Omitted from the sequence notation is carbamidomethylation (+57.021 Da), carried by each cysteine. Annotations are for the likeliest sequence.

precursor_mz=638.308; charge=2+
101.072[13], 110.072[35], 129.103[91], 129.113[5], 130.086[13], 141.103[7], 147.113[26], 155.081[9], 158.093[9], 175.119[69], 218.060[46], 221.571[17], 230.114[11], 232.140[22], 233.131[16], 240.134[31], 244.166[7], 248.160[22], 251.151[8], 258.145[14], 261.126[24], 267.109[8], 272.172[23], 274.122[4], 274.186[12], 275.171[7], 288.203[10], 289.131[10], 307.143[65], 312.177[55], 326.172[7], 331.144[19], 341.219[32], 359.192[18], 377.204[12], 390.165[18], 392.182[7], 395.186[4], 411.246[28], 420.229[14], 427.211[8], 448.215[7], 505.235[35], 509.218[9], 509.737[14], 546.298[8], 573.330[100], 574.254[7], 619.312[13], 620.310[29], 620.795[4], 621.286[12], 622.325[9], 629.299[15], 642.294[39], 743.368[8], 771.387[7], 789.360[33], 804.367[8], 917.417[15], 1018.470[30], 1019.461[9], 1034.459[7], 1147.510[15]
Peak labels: 175.119 y1; 642.294 y6; 110.072 H immonium; 505.235 y5; 789.360 y7; 240.134 b2-18; 1018.470 y9; 232.140 y2; 359.192 b3; 629.299 p-18(2+); 1147.510 y10; 917.417 y8; 258.145 b2; 509.737 y9(2+); 101.072 Q immonium; 158.093 y1-17; 448.215 y4; 771.387 b6; 574.254 y10(2+); 129.113 R immonium; 395.186 y7(2+)
Putative peptide: KETQFHGSEGR, 99%
Mods: none
Molecular formula: C53H82N18O19
Share of listed intensity explained: 34%
Cleavages seen: 9 of 10
Protein match: Elongator complex protein 1 (ELP1, O95163)
Protein positions: 166-176
Residues the ladder does not order: S8-E9

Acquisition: Origin (species): Homo sapiens. Conditions of this sample: material: liver tissue; method: LC-MS/MS, Q Exactive HF. Enzymatic digestion was performed using trypsin. The experiment used HCD for fragmentation.